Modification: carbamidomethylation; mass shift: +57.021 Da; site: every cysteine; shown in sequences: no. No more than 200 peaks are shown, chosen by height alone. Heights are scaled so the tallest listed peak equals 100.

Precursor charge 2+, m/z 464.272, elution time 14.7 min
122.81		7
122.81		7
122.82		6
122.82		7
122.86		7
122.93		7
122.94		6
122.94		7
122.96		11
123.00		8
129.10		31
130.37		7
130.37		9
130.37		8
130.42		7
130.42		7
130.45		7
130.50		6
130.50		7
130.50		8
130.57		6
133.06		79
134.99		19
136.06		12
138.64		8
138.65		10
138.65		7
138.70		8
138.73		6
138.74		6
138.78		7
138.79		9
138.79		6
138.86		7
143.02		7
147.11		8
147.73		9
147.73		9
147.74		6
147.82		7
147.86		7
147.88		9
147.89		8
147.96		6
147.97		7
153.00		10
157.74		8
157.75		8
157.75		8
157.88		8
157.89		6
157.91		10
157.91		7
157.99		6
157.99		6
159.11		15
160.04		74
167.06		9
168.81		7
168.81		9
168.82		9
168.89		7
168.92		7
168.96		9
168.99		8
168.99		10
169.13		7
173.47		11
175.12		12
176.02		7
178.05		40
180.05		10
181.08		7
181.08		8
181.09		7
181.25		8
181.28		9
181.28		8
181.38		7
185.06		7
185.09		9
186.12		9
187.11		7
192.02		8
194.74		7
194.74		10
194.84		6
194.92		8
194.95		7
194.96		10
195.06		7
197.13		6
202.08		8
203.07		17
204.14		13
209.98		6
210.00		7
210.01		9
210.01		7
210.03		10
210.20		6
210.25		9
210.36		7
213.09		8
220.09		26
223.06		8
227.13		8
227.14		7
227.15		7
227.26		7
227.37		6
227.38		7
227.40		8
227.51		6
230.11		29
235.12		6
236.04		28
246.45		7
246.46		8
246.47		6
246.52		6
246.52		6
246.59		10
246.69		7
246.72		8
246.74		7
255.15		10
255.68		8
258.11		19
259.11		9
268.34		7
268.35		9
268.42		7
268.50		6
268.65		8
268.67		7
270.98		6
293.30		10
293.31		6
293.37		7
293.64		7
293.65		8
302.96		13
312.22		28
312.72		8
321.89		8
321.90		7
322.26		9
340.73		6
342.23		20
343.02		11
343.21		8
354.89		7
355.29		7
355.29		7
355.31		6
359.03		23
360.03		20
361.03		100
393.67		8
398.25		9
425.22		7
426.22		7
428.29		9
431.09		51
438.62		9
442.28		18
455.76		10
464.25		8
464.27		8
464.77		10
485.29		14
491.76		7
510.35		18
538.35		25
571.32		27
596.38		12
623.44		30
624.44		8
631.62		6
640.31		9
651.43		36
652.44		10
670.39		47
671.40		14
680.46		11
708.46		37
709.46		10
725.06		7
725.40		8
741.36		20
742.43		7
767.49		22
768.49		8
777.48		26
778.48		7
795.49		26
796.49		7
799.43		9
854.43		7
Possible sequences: {"GKRPVLGSN": "99%"}
Modifications: none
Monoisotopic mass: 926.5298 Da
Intensity explained: 21%
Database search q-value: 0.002
Organism: Kuenenia stuttgartiensis
Specificity: one end was not made by the enzyme
Residues whose order the peaks leave open: G1-K2, P4-V5
Fragment matches:
m/z 133.06: y1
m/z 186.12: b2
m/z 202.08: y2-18
m/z 203.07: y2-17
m/z 220.09: y2
m/z 259.11: y3-18
m/z 342.23: b3
m/z 398.25: b8^2
m/z 455.76: p-17^2
m/z 464.27: p^2
m/z 510.35: a5
m/z 538.35: b5
m/z 623.44: a6
m/z 624.44: a6 iso1
m/z 651.43: b6
m/z 652.44: b6 iso1
m/z 680.46: a7
m/z 708.46: b7
m/z 709.46: b7 iso1
m/z 725.40: y7-17
m/z 742.43: y7
m/z 767.49: a8
m/z 768.49: a8 iso1
m/z 777.48: b8-18
m/z 778.48: b8-18 iso1
m/z 795.49: b8
m/z 796.49: b8 iso1

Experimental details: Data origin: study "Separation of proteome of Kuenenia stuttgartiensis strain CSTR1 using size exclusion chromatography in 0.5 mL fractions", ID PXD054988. Species: Candidatus Kuenenia stuttgartensis. Conditions of this sample: run type: fraction series; strain: CSTR1; material: cell extract; extract: size exclusion fraction F4 (0.5 mL); fraction: F4. Digestion of the proteins employed trypsin. Mass spectrometer: Orbitrap Fusion. Fragmentation method: HCD.